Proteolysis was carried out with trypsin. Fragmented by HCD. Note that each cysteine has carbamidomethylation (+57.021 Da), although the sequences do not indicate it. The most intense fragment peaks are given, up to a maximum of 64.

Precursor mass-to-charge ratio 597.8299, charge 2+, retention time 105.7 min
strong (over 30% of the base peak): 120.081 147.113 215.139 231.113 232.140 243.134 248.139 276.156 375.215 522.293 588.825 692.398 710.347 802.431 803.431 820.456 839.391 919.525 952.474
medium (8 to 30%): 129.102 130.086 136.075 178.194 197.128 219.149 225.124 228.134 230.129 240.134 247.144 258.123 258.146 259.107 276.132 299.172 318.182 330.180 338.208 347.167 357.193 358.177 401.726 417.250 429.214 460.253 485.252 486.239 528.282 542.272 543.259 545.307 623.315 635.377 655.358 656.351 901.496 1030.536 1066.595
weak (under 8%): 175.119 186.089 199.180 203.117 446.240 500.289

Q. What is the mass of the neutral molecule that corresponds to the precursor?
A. The value is 1193.645 Da, the product of (m/z − 1.00728) and 2.

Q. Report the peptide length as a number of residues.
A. Length: 10 residues.

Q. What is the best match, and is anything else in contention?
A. QFVQGIFVEK (very strong, 99%)

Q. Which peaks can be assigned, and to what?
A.
immonium F 120.08
y1-18 129.10
y1-17 130.09
y1 147.11
internal-QG 186.09
internal-FV-28 219.15
internal-VQ 228.13
internal-FV 247.14
a2 248.14
b2-18 258.12
y2-18 258.15
b2-17 259.11
b2 276.13
y2 276.16
internal-QGI 299.17
internal-GIF 318.18
b3-18 357.19
b3-17 358.18
y7-18^2 401.73
internal-GIFV 417.25
internal-QGIF 446.24
b4-18 485.25
b4-17 486.24
y4 522.29
b5-18 542.27
b5-17 543.26
parent-18^2 588.83
y5 635.38
b6-18 655.36
y6 692.40
b7-18 802.43
y7-17 803.43
y7 820.46
b8-18 901.50
y8 919.53
b9-18 1030.54
y9 1066.60

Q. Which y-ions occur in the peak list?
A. y1, y2, y4, y5, y6, y7, y8 and y9.

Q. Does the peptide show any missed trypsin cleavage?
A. None.